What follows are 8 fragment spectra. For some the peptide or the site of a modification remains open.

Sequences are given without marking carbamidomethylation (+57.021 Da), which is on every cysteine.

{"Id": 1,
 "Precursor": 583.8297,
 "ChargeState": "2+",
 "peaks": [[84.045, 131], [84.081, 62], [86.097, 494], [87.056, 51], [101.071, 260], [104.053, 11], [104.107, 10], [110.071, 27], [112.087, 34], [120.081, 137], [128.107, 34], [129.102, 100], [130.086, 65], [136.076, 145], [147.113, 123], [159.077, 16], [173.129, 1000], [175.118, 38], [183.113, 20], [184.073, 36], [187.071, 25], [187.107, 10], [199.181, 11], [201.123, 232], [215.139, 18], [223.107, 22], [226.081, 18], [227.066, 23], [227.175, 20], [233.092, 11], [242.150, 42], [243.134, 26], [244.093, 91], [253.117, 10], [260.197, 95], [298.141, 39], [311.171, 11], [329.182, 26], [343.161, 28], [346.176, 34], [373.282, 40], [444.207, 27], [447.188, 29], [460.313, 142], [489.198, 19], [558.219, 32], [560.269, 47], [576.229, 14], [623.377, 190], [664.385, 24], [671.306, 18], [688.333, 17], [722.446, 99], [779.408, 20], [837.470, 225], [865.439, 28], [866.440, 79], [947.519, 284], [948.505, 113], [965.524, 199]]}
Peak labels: immonium Q-NH3 84.05, immonium K-NH3 84.08, immonium L/I 86.10, immonium Q 101.07, y1-H2O+ 129.10, y1-NH3+ 130.09, immonium Y 136.08, y1+ 147.11, a2+ 173.13, b2-H2O+ 183.11, LL-CO internal 199.18, b2+ 201.12, LL internal 227.18, LQ internal 242.15, QD internal 244.09, y2+ 260.20, b3-H2O+ 311.17, b3+ 329.18, QDV internal 343.16, y3+ 373.28, b4+ 444.21, y4+ 460.31, y5+ 623.38, b6-H2O+ 688.33, y6+ 722.45, y7+ 837.47, y8-H2O+ 947.52, y8-NH3+ 948.51, y8+ 965.52
ID: SLQDVYSLLK selected as M+1 99%
Molecular formula: C53H88N12O17; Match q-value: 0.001; Measured neutral mass: 1165.645 Da (M+1 peak)

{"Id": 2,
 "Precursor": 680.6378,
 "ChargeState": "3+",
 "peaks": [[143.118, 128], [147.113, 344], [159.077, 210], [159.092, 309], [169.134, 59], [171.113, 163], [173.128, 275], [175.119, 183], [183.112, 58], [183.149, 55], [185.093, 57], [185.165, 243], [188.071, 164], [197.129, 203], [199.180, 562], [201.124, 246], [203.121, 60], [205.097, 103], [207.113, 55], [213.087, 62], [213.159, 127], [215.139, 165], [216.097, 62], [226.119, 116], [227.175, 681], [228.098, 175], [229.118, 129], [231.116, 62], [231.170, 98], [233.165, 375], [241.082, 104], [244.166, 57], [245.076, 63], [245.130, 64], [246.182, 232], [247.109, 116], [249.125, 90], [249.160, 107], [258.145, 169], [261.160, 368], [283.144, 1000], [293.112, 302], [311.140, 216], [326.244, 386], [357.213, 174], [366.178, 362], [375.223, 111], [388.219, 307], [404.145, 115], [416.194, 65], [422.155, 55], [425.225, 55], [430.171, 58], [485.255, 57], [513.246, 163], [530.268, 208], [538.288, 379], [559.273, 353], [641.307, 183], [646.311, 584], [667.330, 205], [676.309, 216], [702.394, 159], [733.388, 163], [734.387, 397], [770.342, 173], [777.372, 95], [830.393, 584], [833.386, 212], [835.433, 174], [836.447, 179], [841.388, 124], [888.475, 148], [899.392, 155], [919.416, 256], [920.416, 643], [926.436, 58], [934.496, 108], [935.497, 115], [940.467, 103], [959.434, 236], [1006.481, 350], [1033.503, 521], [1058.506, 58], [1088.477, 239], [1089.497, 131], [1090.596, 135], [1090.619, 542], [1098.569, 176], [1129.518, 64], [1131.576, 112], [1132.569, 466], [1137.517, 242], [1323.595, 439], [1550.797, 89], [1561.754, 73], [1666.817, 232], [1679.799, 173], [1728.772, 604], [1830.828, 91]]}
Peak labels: y1+ 147.11, y2+ 246.18, a2+ 283.14, b2+ 311.14, y3-H2O+ 357.21, PPGN internal 366.18, y3+ 375.22, EEY-H2O internal 404.15, PGNF internal 416.19, EEY internal 422.16, PPGNF internal 513.25, y4+ 538.29, PPGNFQ internal 641.31, y5+ 667.33, b6+ 676.31, y6+ 830.39, y7+ 959.43, y8+ 1088.48, y14+ 1728.77
ID: YFPPGNFQEEYEYEVK selected as M+1 55%; alternatively YFPPGNFQ[Deamidated]EEYEYEVK 25%; alternatively YFPPGN[Deamidated]FQEEYEYEVK 5%
The extra dalton could be deamidation or an isotope peak.
Measured neutral mass: 2038.892 Da (M+1 peak)

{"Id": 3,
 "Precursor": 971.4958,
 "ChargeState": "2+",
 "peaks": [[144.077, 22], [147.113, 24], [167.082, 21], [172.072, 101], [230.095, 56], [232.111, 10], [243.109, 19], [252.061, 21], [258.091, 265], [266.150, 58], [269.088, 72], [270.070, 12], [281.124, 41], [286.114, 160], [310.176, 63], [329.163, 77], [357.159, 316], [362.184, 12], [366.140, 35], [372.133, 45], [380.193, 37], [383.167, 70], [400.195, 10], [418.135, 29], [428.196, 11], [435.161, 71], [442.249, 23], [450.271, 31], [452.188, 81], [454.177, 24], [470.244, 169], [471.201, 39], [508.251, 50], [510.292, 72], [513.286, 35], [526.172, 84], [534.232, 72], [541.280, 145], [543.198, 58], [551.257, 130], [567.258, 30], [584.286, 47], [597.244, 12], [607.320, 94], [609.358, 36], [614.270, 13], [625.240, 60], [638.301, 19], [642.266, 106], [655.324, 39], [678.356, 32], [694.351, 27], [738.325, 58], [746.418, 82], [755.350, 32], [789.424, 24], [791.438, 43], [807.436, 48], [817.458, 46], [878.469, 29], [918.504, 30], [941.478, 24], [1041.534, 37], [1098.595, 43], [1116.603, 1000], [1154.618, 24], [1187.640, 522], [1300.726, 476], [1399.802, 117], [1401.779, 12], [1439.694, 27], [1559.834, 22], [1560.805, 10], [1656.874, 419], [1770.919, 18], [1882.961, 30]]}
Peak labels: a1+ 144.08, y1+ 147.11, b1+ 172.07, PC-CO internal 230.10, PC internal 258.09, b2-NH3+ 269.09, b2+ 286.11, y2+ 310.18, PCV internal 357.16, b3-NH3+ 366.14, NPC internal 372.13, b3+ 383.17, PCVL internal 470.24, NPCV internal 471.20, PTTAH internal 508.25, y4+ 510.29, b4-NH3+ 526.17, PCVLA internal 541.28, b4+ 543.20, PTTAHV internal 607.32, y5+ 609.36, a5+ 614.27, b5-NH3+ 625.24, b5+ 642.27, b6-NH3+ 738.33, y6+ 746.42, b6+ 755.35, y7+ 817.46, y8+ 918.50, y10-H2O+ 1098.60, y10+ 1116.60, y11+ 1187.64, y12+ 1300.73, y13+ 1399.80, y14+ 1559.83, y15+ 1656.87, y16+ 1770.92
ID: [Carbamyl]-QNPCVLAPTTAHVSLYK 85%
Molecular formula: C85H136N24O26S; Mass error: -0.4 ppm; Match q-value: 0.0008; Measured neutral mass: 1940.977 Da

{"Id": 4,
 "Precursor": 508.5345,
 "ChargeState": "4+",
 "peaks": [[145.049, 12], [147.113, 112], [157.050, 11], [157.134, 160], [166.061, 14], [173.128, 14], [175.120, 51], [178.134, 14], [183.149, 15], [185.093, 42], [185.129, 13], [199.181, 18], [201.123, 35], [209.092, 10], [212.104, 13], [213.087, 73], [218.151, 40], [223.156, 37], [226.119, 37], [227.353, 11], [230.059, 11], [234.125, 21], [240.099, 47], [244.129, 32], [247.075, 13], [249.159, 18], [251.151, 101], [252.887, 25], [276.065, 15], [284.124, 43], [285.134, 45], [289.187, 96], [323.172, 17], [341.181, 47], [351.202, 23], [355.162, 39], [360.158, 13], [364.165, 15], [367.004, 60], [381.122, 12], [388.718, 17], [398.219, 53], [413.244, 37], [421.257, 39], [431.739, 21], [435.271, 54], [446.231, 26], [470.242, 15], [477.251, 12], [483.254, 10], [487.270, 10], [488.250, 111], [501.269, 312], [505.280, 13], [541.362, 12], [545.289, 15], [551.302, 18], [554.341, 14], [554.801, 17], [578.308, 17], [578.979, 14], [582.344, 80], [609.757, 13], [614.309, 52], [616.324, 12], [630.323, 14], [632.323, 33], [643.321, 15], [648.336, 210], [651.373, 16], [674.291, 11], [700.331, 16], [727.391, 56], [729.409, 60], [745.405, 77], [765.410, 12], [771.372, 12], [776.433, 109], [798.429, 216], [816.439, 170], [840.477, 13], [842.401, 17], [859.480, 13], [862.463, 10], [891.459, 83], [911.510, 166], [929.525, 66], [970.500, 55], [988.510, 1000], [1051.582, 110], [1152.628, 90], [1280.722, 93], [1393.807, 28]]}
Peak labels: y1+ 147.11, a2+ 157.13, PD-CO internal 185.09, b2+ 185.13, y2-NH3+ 201.12, PD internal 213.09, y2+ 218.15, LH-CO internal 223.16, DK internal 244.13, LH internal 251.15, PDA internal 284.12, HF internal 285.13, y3+ 289.19, PDK internal 341.18, PDAA internal 355.16, FPD internal 360.16, y7++ 388.72, LHF internal 398.22, b4+ 435.27, y8++ 446.23, y5-H2O+ 483.25, PDKF internal 488.25, y5+ 501.27, LHFF internal 545.29, y10++ 551.30, y15+++ 578.31, b5+ 582.34, y6-H2O+ 630.32, y6+ 648.34, PDKFPD internal 700.33, b6+ 729.41, y7+ 776.43, y14++ 798.43, b7+ 816.44, b15-H2O++ 862.46, y8+ 891.46, b8-H2O+ 911.51, b8+ 929.53, y9-H2O+ 970.50, y9+ 988.51
ID: AILHFFSIIPDKFPDAAK selected as M+1 99%
Molecular formula: C99H148N22O24; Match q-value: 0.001; Measured neutral mass: 2030.109 Da (M+1 peak)

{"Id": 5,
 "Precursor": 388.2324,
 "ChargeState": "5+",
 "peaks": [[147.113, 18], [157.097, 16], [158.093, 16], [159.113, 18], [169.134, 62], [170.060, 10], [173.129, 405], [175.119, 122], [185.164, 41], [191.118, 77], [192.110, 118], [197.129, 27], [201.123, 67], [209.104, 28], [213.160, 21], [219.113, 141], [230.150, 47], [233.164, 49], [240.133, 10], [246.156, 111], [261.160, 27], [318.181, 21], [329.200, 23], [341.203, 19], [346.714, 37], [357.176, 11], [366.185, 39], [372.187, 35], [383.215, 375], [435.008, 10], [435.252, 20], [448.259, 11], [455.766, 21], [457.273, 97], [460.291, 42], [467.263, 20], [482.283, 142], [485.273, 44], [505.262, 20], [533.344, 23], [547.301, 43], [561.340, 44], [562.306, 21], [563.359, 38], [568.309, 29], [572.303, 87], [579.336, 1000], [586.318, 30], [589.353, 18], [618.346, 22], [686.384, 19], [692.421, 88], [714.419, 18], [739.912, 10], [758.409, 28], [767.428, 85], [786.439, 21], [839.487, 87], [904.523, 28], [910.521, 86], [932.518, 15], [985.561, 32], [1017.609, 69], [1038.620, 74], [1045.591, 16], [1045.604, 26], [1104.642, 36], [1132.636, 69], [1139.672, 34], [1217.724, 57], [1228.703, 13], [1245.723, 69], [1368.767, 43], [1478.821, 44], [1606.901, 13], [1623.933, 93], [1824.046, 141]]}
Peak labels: y1-NH3+ 158.09, PV-CO internal 169.13, a2+ 173.13, y1+ 175.12, AF-CO internal 191.12, y3++ 192.11, PV internal 197.13, b2+ 201.12, HA internal 209.10, AF internal 219.11, TK internal 230.15, FL-CO internal 233.16, y2+ 246.16, FL internal 261.16, y6++ 346.71, QN[Deamidated]I internal 357.18, y3-NH3+ 366.19, KQN[Deamidated] internal 372.19, y3+ 383.22, TKAF internal 448.26, y8++ 455.77, KAFL internal 460.29, y4+ 482.28, IKQN[Deamidated] internal 485.27, y5-NH3+ 562.31, y5+ 579.34, y6+ 692.42, y13-NH3++ 739.91, y7+ 839.49, y8+ 910.52, y9+ 1038.62, y10+ 1139.67, a11+ 1217.72, b11-NH3+ 1228.70, b11+ 1245.72, y13-NH3+ 1478.82, y14-NH3+ 1606.90, y14+ 1623.93, y16+ 1824.05
ID: ISIKQN[Deamidated]ITKAFLPVHAR 75%; alternatively ISIKQ[Deamidated]NITKAFLPVHAR 20%
Localization is not certain.
Measured neutral mass: 1936.126 Da

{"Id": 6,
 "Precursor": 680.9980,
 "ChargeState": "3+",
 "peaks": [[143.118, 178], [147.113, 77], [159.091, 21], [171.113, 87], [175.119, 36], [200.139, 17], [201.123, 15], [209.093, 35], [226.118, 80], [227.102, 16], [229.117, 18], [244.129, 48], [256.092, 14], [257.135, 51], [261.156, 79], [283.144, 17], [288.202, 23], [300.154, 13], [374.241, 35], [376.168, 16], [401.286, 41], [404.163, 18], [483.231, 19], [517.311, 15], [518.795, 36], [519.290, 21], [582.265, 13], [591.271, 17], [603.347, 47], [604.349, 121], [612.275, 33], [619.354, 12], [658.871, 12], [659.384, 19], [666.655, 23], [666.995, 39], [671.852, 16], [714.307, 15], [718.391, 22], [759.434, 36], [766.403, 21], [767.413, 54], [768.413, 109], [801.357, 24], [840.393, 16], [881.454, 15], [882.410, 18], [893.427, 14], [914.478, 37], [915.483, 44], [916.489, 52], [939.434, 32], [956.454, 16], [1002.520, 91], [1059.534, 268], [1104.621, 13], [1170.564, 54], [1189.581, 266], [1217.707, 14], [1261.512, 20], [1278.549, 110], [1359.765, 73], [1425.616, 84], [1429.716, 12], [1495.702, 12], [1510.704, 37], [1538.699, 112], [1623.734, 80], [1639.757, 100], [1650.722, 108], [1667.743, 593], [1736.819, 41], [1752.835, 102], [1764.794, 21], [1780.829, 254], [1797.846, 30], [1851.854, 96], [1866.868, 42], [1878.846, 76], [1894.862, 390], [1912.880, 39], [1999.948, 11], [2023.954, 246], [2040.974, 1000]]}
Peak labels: y1+ 147.11, y2-NH3+ 244.13, b2+ 257.14, y2+ 261.16, y3+ 374.24, b4+ 483.23, b9++ 582.27, b5+ 612.28, b14-NH3++ 882.41, b15-NH3++ 939.43, b10-NH3+ 1261.51, b10+ 1278.55, b11+ 1425.62, y11+ 1429.72, a12+ 1510.70, b12+ 1538.70, a13+ 1639.76, b13-NH3+ 1650.72, b13+ 1667.74, a14+ 1752.84, b14+ 1780.83, a15+ 1866.87, b15+ 1894.86, parent+ 2040.97
ID: [Carbamyl]-GRPEEMTYRDFLELNK 85%
Molecular formula: C88H137N25O29S; Mass error: -0.6 ppm; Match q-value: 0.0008; Measured neutral mass: 2039.972 Da

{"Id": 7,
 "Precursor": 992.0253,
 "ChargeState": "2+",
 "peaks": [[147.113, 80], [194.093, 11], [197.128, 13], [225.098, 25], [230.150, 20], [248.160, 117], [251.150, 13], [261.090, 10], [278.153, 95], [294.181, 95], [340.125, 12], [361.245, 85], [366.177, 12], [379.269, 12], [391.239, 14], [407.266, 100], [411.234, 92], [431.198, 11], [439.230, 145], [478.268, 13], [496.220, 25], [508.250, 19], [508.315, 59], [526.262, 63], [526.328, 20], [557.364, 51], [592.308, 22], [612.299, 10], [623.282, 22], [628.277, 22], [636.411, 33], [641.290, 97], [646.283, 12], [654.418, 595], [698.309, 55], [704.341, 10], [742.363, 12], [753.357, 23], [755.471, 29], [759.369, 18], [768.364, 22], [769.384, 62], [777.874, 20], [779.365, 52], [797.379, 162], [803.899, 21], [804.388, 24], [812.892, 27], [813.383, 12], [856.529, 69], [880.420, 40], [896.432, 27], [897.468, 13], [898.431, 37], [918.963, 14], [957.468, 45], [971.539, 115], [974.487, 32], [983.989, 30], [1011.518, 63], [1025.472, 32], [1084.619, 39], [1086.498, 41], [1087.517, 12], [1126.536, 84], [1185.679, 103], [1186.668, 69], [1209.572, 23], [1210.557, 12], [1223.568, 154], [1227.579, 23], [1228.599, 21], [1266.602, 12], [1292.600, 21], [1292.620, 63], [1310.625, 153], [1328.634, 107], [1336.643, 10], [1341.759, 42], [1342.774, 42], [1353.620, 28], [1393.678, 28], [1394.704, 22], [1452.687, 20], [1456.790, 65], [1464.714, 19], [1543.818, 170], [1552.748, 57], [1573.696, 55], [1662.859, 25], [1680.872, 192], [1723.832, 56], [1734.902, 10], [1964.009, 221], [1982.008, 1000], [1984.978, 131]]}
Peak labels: y1+ 147.11, PV internal 197.13, HS internal 225.10, y2-H2O+ 230.15, y2+ 248.16, LH internal 251.15, PPV internal 294.18, HSD internal 340.13, y3+ 361.25, PPVI internal 407.27, a4+ 411.23, b4+ 439.23, b5-H2O+ 508.25, PPVIT internal 508.32, b5+ 526.26, y5+ 557.36, b6-H2O+ 623.28, y6-H2O+ 636.41, b6+ 641.29, y6+ 654.42, b7+ 698.31, b14-H2O++ 704.34, y7+ 755.47, a8+ 769.38, b8-H2O+ 779.37, b8+ 797.38, b9-H2O+ 880.42, b9+ 898.43, y9+ 971.54, b10+ 1011.52, y10+ 1084.62, b11+ 1126.54, y11+ 1185.68, b12-H2O+ 1209.57, b12+ 1227.58, b13-H2O+ 1310.63, b13+ 1328.63, y13+ 1341.76, y13+ isotope 1342.77, y14+ 1456.79, y15+ 1543.82, y16-H2O+ 1662.86, y16+ 1680.87, b17+ 1734.90
ID: TSLHSDGVTIDTTPPVITK selected as M+1 99%
Molecular formula: C86H144N22O31; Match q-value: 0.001; Measured neutral mass: 1982.036 Da (M+1 peak)

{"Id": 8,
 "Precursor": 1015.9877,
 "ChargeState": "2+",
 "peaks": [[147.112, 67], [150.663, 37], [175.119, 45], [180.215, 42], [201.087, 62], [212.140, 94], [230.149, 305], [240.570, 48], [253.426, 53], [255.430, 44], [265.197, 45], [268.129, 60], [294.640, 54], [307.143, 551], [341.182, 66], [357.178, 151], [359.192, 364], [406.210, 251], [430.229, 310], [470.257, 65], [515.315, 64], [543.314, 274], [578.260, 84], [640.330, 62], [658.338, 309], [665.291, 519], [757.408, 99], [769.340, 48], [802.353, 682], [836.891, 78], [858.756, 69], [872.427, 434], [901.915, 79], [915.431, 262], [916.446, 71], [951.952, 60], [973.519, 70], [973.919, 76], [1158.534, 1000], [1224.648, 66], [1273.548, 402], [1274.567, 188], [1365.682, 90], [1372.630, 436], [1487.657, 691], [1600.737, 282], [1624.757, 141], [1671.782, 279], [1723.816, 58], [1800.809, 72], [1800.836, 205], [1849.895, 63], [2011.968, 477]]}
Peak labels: y1+ 147.11, EA internal 201.09, b2-H2O+ 212.14, b2+ 230.15, y2+ 307.14, b3-H2O+ 341.18, b3+ 359.19, y3+ 406.21, b4+ 430.23, a5+ 515.32, b5+ 543.31, y5+ 578.26, b6-H2O+ 640.33, b6+ 658.34, y6+ 665.29, b7+ 757.41, y7+ 802.35, b8+ 872.43, y8+ 915.43, y10+ 1158.53, b12+ 1365.68, y12+ 1372.63, y13+ 1487.66, y14+ 1600.74, b15+ 1624.76, y15+ 1671.78, b16+ 1723.82, y16+ 1800.81
ID: TKEALDVDGWLHSGDVCK selected as M+1 99%
Molecular formula: C87H136N24O30S; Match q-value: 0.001; Measured neutral mass: 2029.961 Da (M+1 peak)

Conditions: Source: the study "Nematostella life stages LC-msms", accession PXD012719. Sample organism: Nematostella vectensis. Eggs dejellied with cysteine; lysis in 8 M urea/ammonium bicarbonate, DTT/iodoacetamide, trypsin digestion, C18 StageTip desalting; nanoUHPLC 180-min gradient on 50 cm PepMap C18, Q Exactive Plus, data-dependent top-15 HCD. Enzymatic digestion was performed using trypsin. Multiply charged fragments may be listed at their singly charged m/z, since the data were charge-deconvoluted.